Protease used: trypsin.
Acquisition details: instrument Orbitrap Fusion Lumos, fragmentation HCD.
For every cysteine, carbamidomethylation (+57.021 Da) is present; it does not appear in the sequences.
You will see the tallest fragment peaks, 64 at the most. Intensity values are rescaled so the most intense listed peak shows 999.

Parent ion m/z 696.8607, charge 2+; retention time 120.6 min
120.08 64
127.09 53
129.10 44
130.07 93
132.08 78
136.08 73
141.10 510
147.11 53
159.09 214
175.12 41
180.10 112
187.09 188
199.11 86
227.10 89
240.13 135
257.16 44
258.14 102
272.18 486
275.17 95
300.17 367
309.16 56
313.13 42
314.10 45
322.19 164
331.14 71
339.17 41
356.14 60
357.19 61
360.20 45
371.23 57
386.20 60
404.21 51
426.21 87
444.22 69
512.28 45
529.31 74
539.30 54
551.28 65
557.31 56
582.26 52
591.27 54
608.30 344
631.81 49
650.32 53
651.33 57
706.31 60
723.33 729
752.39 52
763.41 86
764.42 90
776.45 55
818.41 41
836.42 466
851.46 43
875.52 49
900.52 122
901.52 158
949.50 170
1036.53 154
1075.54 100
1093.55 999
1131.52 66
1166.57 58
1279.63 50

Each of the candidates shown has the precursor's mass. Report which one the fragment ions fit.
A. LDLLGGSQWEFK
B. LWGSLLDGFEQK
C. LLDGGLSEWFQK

Answer: B

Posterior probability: 0.99
Matched peaks:
120.08,F immonium
129.10,y1-H2O
147.11,y1
159.09,W immonium
257.16,y2-H2O
258.14,y2-NH3
272.18,a2
275.17,y2
300.17,b2
313.13,internal-WGS-H2O
331.14,internal-WGS
357.19,b3
371.23,internal-GSLL
386.20,y3-H2O
404.21,y3
426.21,b4-H2O
444.22,b4
529.31,a5
539.30,b5-H2O
551.28,y4
557.31,b5
591.27,y5-NH3
608.30,y5
631.81,y11-NH3++
706.31,y6-NH3
723.33,y6
818.41,y7-H2O
836.42,y7
949.50,y8
1036.53,y9
1075.54,y10-H2O
1093.55,y10
1279.63,y11